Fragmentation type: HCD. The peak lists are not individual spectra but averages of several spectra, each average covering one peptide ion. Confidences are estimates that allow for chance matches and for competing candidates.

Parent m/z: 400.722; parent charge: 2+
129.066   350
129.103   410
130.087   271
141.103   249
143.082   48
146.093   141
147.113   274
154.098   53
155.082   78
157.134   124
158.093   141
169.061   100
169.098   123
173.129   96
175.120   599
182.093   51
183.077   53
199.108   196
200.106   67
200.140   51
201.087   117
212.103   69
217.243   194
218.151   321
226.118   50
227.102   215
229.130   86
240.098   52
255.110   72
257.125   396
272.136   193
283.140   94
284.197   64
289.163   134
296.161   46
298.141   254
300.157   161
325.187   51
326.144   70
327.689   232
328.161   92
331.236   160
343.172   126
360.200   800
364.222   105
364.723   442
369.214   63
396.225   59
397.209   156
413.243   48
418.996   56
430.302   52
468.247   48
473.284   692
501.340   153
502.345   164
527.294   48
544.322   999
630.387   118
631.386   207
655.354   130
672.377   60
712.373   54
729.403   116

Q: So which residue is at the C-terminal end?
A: R (arginine).

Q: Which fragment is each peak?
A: y_1 at 175.120; y_2 at 289.163; y_3 at 360.200; y_4 at 473.284; y_5 at 544.322; y_6 at 672.377; y_7 at 729.403; b_2 at 129.066; b_3 at 257.125; b_4 at 328.161; y_1-17 at 158.093; y_2-17 at 272.136; y_3-17 at 343.172; y_5-17 at 527.294; y_6-17 at 655.354; y_7-17 at 712.373; b_3-17 at 240.098; a_3 at 229.130; internal QA at 200.106

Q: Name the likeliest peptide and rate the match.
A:
* AGQAIANR | 99%

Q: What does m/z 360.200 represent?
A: m/z 360.200 corresponds to y_3, i.e. the last 3 residues (ANR), charge 1+.